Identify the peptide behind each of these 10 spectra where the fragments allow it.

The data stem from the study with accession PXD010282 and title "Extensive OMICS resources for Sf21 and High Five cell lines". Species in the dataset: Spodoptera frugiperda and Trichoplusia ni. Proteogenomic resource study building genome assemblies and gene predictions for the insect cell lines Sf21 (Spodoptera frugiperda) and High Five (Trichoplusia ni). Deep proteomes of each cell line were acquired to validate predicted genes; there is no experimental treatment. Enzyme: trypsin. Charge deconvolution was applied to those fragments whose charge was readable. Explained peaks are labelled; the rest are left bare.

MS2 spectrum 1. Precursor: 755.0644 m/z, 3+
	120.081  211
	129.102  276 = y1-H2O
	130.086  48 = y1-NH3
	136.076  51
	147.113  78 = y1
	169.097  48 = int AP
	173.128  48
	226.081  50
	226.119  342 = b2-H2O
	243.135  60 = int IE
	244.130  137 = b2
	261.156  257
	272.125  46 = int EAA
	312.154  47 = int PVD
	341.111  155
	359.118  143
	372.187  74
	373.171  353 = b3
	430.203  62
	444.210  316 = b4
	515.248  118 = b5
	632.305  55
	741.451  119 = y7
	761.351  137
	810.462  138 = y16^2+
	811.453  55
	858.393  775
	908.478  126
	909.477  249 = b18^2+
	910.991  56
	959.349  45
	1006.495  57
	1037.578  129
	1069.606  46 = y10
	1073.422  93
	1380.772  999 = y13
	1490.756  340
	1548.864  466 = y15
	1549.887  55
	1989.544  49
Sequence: [+43.0058]-SIEAAEAPAPVDEAKPVVVEAK
Match confidence: 90%
Backbone bonds with an ion: 11 of 21; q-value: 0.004; Neutral mass: 2262.171 Da; Order not shown by the fragments: S1-I2, P8-A9, P10-D12, E13-K15, P16-V18, V19-A21

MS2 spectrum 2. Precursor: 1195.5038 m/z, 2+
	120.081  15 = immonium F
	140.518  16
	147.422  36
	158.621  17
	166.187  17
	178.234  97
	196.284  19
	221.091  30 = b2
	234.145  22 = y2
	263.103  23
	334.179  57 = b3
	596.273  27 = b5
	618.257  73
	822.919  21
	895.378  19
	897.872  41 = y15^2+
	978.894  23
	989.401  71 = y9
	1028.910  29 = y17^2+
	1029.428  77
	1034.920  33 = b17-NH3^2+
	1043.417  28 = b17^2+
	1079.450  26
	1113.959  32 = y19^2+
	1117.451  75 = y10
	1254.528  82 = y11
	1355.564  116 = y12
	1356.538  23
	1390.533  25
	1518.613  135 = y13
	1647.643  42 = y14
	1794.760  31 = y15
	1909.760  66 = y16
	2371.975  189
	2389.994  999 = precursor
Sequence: YGLFDFEYTHQC[+57.0215]QGTSEASK + a sodium ion in place of a proton (+21.982 Da) (site open)
Match confidence: 90%
Neutral mass: 2388.993 Da

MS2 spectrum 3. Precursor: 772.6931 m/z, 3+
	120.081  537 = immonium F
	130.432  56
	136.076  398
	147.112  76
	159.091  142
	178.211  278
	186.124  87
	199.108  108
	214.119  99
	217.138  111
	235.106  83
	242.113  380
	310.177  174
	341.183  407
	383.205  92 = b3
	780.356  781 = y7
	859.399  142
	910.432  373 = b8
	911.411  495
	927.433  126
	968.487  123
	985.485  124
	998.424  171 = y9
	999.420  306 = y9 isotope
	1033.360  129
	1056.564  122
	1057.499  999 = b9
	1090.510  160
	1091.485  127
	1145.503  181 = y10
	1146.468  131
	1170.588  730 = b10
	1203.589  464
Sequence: RPEPLSDDFLFSMSSSTENR picked at isotope +1
Match confidence: 90%
Backbone bonds with an ion: 6 of 19; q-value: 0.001; Neutral mass: 2315.057 Da (M+1 peak); Order not shown by the fragments: R1-E3, P4-D8, S12-M13, S14-R20

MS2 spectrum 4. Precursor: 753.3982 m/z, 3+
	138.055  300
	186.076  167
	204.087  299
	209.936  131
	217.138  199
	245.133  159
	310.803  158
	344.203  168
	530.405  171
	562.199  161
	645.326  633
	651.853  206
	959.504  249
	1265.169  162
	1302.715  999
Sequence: no peptide assigned
Neutral mass: 2257.173 Da

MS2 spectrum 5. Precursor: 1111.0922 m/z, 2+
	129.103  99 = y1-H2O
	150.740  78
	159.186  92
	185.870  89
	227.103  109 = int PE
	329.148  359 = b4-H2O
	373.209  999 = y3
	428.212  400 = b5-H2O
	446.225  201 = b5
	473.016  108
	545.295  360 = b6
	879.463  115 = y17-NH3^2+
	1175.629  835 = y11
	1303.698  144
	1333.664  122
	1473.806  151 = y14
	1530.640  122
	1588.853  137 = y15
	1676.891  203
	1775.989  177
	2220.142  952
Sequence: ASTSVVSN[+0.9840]GLKPTVVAYTAPEK picked at isotope +1
Match confidence: 90%
Backbone bonds with an ion: 6 of 21; Neutral mass: 2220.170 Da (M+1 peak); Order not shown by the fragments: A1-V5, G9-K11, P12-A19, P20-K22

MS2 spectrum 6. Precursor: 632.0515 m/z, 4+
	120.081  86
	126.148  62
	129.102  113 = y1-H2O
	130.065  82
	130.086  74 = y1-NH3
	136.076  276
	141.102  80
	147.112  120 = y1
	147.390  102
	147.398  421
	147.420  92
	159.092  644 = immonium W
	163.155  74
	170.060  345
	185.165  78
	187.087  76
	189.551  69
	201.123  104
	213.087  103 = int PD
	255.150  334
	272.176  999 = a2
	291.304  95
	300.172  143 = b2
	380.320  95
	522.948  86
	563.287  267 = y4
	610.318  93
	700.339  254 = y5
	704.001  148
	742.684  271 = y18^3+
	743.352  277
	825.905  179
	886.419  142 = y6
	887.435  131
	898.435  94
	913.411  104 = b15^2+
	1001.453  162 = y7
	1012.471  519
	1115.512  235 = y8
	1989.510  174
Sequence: WIVEERPDATNVNN[+0.9840]WHWTEK
Match confidence: 85%
Other candidates: none of these (15%)
Backbone bonds with an ion: 7 of 19; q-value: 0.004; Neutral mass: 2524.177 Da; Order not shown by the fragments: W1-I2, V3-V12, W17-E19

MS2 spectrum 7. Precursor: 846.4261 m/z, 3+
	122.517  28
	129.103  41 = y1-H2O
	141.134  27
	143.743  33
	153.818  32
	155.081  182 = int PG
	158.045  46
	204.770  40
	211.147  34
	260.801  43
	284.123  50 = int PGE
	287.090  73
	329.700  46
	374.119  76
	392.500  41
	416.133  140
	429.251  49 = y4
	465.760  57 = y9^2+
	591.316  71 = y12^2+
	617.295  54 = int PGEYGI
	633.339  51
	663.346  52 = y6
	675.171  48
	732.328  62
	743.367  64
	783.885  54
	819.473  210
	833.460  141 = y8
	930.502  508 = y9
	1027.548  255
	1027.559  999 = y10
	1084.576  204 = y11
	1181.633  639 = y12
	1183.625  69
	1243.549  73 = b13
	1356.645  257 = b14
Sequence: GKPGEYGIN[+0.9840]GPDGLPGPPGLSFQGPK
Match confidence: 90%
Backbone bonds with an ion: 8 of 25; Neutral mass: 2536.256 Da; Order not shown by the fragments: G1-G13, G19-L20, S21-F22, Q23-K26

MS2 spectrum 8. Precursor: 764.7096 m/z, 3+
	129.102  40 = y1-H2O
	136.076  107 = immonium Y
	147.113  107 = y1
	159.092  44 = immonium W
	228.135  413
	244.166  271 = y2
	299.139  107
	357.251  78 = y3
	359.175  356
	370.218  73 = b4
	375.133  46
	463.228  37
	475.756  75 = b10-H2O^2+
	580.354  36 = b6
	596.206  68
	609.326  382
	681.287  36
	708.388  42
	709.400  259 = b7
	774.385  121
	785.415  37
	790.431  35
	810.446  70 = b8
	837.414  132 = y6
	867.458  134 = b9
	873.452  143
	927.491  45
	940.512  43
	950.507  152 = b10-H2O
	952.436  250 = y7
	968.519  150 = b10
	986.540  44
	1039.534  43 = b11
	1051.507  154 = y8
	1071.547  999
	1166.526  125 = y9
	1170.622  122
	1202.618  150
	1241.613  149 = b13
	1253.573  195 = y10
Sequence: AAARPLETGTASDVDYDW[+15.9949]LPK
Match confidence: 70%
Other candidates: none of these (30%)
Neutral mass: 2291.107 Da

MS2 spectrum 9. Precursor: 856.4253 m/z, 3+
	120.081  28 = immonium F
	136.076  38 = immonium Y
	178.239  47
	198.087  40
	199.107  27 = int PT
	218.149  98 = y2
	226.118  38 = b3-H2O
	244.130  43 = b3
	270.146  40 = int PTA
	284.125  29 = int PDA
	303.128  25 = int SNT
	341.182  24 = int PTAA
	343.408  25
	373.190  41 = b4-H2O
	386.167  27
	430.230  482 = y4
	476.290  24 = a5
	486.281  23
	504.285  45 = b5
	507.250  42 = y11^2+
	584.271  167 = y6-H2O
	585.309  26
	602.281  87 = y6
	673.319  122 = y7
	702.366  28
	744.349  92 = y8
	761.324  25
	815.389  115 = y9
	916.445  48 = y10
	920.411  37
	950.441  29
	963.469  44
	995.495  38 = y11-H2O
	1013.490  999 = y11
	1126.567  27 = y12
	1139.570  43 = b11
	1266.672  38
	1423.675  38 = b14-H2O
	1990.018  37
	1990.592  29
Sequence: AATFLSSLANYSNTIPTAAAGDPDAK
Match confidence: 90%
Backbone bonds with an ion: 12 of 25; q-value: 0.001; Neutral mass: 2566.254 Da; Order not shown by the fragments: A1-T3, F4-L5, S6-Y11, S12-T14, G21-D22, P23-D24, A25-K26

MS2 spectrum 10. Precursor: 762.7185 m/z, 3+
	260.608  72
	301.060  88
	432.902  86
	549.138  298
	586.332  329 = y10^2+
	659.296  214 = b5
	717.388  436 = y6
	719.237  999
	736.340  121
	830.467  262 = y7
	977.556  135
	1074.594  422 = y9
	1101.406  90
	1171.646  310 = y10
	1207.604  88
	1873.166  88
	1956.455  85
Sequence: FLM[+15.9949]HNPDKDPPFIAQETLR picked at isotope +1
Match confidence: 90%
Backbone bonds with an ion: 5 of 18; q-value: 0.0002; Neutral mass: 2285.134 Da (M+1 peak); Order not shown by the fragments: F1-N5, P6-D9, P11-F12, A14-R19